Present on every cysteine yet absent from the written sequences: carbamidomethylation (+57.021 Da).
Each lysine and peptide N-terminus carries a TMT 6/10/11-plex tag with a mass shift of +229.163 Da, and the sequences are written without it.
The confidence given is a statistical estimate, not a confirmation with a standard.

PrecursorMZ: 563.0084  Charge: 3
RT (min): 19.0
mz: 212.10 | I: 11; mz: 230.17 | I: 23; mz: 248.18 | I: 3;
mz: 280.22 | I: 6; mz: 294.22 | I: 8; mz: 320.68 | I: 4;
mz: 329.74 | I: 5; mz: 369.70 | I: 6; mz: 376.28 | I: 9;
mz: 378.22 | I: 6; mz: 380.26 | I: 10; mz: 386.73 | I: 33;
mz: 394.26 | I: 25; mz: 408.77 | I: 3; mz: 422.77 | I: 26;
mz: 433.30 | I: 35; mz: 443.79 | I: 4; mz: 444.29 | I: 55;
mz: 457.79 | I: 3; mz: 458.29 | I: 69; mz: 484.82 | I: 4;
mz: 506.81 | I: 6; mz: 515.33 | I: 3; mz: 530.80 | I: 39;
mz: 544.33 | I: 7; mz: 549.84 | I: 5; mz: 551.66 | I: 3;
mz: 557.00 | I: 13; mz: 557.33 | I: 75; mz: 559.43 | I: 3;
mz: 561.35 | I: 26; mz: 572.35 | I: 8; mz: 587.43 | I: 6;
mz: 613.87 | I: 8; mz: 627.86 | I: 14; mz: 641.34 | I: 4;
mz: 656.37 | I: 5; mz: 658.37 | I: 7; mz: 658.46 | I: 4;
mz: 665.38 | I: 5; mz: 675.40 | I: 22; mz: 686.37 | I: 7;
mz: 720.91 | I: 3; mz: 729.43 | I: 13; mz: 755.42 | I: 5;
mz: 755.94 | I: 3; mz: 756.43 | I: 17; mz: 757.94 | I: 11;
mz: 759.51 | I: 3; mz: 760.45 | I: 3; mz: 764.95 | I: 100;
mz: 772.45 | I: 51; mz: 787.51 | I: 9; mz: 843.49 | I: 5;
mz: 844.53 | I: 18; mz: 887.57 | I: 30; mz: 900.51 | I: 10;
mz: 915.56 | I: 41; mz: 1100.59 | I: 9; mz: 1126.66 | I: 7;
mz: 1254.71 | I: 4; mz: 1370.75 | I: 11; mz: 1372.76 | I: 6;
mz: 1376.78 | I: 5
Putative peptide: KAEGAPNQGK
Assignment confidence: 99%
Modified residues: only the fixed ones
Elemental formula: C65[13C]12H130N17[15N]3O21
Calculated mass: 1686.0033 Da
Mass error: +0.0 ppm
Matched intensity: 64%
Species: Felis catus
Measured neutral mass: 1686.003 Da
Stretches of unproven order: none
Fragment annotation:
mz: 212.10 | I: 11 | id: internal-PN; mz: 230.17 | I: 23 | id: intact tag; mz: 248.18 | I: 3 | id: none;
mz: 280.22 | I: 6 | id: none; mz: 294.22 | I: 8 | id: b(1)++; mz: 320.68 | I: 4 | id: none;
mz: 329.74 | I: 5 | id: b(2)++; mz: 369.70 | I: 6 | id: none; mz: 376.28 | I: 9 | id: y(1);
mz: 378.22 | I: 6 | id: y(5)-NH3++; mz: 380.26 | I: 10 | id: none; mz: 386.73 | I: 33 | id: y(5)++;
mz: 394.26 | I: 25 | id: b(3)++; mz: 408.77 | I: 3 | id: none; mz: 422.77 | I: 26 | id: b(4)++;
mz: 433.30 | I: 35 | id: y(2); mz: 443.79 | I: 4 | id: none; mz: 444.29 | I: 55 | id: none;
mz: 457.79 | I: 3 | id: none; mz: 458.29 | I: 69 | id: b(5)++; mz: 484.82 | I: 4 | id: none;
mz: 506.81 | I: 6 | id: b(6)++; mz: 515.33 | I: 3 | id: none; mz: 530.80 | I: 39 | id: none;
mz: 544.33 | I: 7 | id: y(3)-NH3; mz: 549.84 | I: 5 | id: none; mz: 551.66 | I: 3 | id: none;
mz: 557.00 | I: 13 | id: precursor-H2O+++; mz: 557.33 | I: 75 | id: precursor-NH3+++; mz: 559.43 | I: 3 | id: a(1);
mz: 561.35 | I: 26 | id: y(3); mz: 572.35 | I: 8 | id: none; mz: 587.43 | I: 6 | id: b(1);
mz: 613.87 | I: 8 | id: none; mz: 627.86 | I: 14 | id: b(8)++; mz: 641.34 | I: 4 | id: none;
mz: 656.37 | I: 5 | id: b(9)++; mz: 658.37 | I: 7 | id: y(4)-NH3; mz: 658.46 | I: 4 | id: b(2);
mz: 665.38 | I: 5 | id: none; mz: 675.40 | I: 22 | id: y(4); mz: 686.37 | I: 7 | id: none;
mz: 720.91 | I: 3 | id: none; mz: 729.43 | I: 13 | id: none; mz: 755.42 | I: 5 | id: y(5)-NH3;
mz: 755.94 | I: 3 | id: none; mz: 756.43 | I: 17 | id: none; mz: 757.94 | I: 11 | id: none;
mz: 759.51 | I: 3 | id: a(3); mz: 760.45 | I: 3 | id: none; mz: 764.95 | I: 100 | id: none;
mz: 772.45 | I: 51 | id: y(5); mz: 787.51 | I: 9 | id: b(3); mz: 843.49 | I: 5 | id: y(6);
mz: 844.53 | I: 18 | id: b(4); mz: 887.57 | I: 30 | id: a(5); mz: 900.51 | I: 10 | id: y(7);
mz: 915.56 | I: 41 | id: b(5); mz: 1100.59 | I: 9 | id: y(9); mz: 1126.66 | I: 7 | id: b(7);
mz: 1254.71 | I: 4 | id: b(8); mz: 1370.75 | I: 11 | id: none; mz: 1372.76 | I: 6 | id: none;
mz: 1376.78 | I: 5 | id: none

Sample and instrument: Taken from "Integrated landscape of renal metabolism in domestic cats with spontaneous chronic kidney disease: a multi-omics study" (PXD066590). Sample from Felis catus. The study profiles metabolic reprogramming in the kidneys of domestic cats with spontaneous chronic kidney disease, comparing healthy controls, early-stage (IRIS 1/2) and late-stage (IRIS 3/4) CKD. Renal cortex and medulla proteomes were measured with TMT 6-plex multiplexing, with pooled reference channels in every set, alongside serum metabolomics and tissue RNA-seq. The sample: material: kidney medulla. Enzyme used for proteolysis: trypsin. Mass spectrometer: Orbitrap Fusion Lumos.